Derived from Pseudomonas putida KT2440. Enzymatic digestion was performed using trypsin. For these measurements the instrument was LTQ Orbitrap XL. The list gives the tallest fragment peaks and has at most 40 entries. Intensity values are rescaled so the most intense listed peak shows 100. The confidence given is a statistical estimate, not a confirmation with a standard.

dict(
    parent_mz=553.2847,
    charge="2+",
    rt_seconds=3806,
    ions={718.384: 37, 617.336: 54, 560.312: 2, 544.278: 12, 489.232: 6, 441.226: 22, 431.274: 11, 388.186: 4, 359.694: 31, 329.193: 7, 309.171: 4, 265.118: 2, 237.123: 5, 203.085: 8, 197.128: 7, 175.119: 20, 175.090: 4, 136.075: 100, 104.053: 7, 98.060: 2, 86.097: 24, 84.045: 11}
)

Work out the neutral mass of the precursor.
Mass (neutral) 1104.555 Da, computed as (m/z − 1.00728) × 2.

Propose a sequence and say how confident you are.
#1 [-17.0265]-QLYTGEQKR - secure

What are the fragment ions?
ion	m/z
a1+	84.045
immonium L/I	86.097
immonium Y	136.075
y1+	175.119
a2+	197.128
internal-YT-CO	237.123
internal-YT	265.118
y5++	309.171
y6++	359.694
b3+	388.186
y3+	431.274
y7++	441.226
b4+	489.232
precursor-H2O++	544.278
y4+	560.312
y5+	617.336
y6+	718.384

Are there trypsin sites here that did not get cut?
1 (after K8).